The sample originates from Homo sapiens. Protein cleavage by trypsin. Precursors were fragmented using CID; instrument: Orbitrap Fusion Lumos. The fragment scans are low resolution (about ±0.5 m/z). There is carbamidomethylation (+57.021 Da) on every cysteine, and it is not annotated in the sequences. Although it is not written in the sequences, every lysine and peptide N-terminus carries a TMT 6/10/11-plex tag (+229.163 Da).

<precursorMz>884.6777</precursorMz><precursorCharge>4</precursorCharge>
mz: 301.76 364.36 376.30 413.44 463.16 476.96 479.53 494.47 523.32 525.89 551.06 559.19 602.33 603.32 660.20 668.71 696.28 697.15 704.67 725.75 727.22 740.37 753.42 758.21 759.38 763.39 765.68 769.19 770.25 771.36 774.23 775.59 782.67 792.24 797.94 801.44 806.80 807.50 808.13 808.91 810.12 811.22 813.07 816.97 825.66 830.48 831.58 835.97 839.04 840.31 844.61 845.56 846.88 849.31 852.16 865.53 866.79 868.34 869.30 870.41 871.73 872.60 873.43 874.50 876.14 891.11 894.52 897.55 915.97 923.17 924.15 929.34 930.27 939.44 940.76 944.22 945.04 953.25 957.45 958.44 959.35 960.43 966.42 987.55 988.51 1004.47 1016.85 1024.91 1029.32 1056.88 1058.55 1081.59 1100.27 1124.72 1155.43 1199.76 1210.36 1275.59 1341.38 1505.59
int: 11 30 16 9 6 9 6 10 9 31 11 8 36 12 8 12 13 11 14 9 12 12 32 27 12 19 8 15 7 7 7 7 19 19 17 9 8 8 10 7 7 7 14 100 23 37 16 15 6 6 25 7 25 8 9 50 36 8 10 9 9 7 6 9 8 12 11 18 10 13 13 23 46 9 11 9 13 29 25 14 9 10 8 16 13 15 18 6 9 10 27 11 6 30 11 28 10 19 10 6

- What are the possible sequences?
  EGISDVVEGM(ox)ELNSSITSQDVLMSS(ph)PEK [probable, 90%]; EGISDVVEGM(ox)ELNSSITSQDVLMS(ph)SPEK [outside chance, 5%]
The peaks do not settle the modification site.

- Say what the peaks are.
  376.30  y1
602.33  y3
301.76  y3^2+
987.55  y6
915.97  y14^2+
830.48  b6
1058.55  b8
1004.47  b17^2+
1275.59  b22^2+
603.32  y3 M+1
831.58  b6 M+1
988.51  y6 M+1

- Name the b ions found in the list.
  b6, b8, b17 and b22.

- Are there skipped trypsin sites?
  No.

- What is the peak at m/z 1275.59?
  The peak at m/z 1275.59 is b22^2+: the first 22 residues (EGISDVVEGMELNSSITSQDVL), charge 2+.